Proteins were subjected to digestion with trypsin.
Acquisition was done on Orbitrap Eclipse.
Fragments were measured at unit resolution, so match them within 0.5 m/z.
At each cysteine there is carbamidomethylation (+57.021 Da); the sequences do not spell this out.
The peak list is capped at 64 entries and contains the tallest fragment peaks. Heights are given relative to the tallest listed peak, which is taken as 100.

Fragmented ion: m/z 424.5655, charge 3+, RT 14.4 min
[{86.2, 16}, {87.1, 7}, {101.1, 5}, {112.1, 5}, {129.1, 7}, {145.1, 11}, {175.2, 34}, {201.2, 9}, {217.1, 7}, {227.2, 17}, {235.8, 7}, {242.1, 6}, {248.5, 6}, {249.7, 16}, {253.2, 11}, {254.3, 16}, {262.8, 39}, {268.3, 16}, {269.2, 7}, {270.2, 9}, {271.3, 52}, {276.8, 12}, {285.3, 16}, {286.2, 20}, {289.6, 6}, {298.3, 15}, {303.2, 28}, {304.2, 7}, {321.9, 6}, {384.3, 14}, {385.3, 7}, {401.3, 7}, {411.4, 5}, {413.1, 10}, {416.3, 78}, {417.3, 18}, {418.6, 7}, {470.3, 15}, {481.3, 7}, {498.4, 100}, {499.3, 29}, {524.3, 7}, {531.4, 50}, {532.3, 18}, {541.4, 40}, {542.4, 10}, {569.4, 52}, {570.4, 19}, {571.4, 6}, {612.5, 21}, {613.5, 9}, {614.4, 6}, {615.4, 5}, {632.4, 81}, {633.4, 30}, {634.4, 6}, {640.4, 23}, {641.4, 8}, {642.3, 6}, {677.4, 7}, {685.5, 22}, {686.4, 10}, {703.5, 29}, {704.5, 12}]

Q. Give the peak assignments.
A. y(1)+ at 175.2, y(2)+ at 303.2, y(3)+ at 416.3, y(4)+ at 531.4, y(5)+ at 632.4, y(6)+ at 703.5, b(2)+ at 270.2, b(3)+ at 384.3, b(4)+ at 498.4, b(4)++ at 249.7, b(5)+ at 569.4, b(6)+ at 640.4, y(2)-NH3+ at 286.2, y(6)-H2O+ at 685.5, b(2)-NH3+ at 253.2, b(4)-NH3+ at 481.3, a(4)+ at 470.3, b(5)++ or y(2)-H2O+ at 285.3, imm. L/I at 86.2, y(3)+ iso1 at 417.3, b(4)+ iso1 at 499.3, y(4)+ iso1 at 532.3, b(5)+ iso1 at 570.4, y(5)+ iso1 at 633.4, b(6)+ iso1 at 641.4, y(6)-H2O+ iso1 at 686.4, y(6)+ iso1 at 704.5

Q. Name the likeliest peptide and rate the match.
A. LRNNAATDIQR
Estimated probability: 99%

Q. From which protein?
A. Myosin H (TGME49_243250, A0A125YQD4), residues 921 to 931.

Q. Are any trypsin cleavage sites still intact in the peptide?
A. Yes: after R2 (1 in all).

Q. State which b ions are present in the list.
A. b2, b3, b4, b5 and b6.